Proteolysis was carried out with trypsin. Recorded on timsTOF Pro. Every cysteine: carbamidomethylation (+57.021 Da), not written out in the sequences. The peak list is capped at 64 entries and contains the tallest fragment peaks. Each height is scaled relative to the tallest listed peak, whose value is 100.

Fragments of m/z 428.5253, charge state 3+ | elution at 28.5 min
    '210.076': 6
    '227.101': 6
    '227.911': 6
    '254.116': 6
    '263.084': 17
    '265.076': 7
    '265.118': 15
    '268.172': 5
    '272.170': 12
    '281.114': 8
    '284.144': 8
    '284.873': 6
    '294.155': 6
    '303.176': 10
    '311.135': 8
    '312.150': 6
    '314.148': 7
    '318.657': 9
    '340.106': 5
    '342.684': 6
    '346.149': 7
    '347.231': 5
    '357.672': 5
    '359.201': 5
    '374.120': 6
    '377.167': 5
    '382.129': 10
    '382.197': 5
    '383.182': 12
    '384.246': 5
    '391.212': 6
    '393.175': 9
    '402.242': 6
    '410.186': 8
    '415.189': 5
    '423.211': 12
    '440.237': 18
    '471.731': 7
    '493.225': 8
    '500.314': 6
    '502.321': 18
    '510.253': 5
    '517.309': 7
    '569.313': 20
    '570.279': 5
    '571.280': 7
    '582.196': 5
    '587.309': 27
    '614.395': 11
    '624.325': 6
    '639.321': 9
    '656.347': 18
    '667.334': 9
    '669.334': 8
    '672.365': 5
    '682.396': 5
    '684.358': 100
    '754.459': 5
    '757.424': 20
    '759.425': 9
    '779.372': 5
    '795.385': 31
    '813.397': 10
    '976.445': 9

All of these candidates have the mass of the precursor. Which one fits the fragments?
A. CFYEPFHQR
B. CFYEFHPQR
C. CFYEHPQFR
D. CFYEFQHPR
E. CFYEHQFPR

A fits best. The matched b and y ions number 8 for A, 5 for B, 4 for C, 5 for D and 5 for E.

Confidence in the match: 99%
Fragment matches: 303.18 = y2, 440.24 = y3, 587.31 = y4, 294.16 = y4(2+), 684.36 = y5, 342.68 = y5(2+), 813.40 = y6, 976.45 = y7, 423.21 = y3-NH3, 570.28 = y4-NH3, 667.33 = y5-NH3, 795.39 = y6-H2O, 582.20 = b4-H2O